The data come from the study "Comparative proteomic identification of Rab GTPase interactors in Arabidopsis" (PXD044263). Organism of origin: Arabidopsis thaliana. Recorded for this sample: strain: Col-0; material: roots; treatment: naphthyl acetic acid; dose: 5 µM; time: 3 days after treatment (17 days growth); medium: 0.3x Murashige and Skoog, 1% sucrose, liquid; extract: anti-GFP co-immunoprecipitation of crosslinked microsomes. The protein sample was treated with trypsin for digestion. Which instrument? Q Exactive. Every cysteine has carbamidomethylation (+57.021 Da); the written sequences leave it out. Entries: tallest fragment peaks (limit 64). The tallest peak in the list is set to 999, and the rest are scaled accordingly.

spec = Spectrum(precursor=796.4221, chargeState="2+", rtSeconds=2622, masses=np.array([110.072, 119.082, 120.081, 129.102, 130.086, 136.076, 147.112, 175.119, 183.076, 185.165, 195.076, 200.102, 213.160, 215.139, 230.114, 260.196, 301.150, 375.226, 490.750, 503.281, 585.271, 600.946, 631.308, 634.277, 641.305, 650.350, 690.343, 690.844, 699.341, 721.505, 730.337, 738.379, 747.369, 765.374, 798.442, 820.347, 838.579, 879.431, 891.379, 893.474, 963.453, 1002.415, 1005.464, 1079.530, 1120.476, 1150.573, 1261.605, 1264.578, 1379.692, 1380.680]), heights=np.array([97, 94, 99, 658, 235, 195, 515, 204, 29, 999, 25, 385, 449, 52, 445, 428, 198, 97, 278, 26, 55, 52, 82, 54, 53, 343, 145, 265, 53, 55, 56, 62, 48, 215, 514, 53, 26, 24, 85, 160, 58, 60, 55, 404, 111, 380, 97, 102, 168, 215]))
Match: VITQAGEKDFQDLK - 0.99
PTMs: none; Elemental formula: C70H114N18O24; Monoisotopic mass: 1590.8253 Da; Error: +2.7 ppm; Precursor neutral mass: 1590.830 Da
Peak identities: 147.112 y1+, 260.196 y2+, 375.226 y3+, 503.281 y4+, 650.350 y5+, 765.374 y6+, 893.474 y7+, 1079.530 y9+, 1150.573 y10+, 1379.692 y12+, 690.343 y12++, 213.160 b2+, 129.102 y1-H2O+, 130.086 y1-NH3+, 747.369 y6-H2O+, 1261.605 y11-NH3+, 631.308 y11-NH3++, 738.379 y13-NH3++, 185.165 a2+, 200.102 internal QA, 215.139 internal IT, 230.114 internal TQ, 301.150 internal TQA, 120.081 F immonium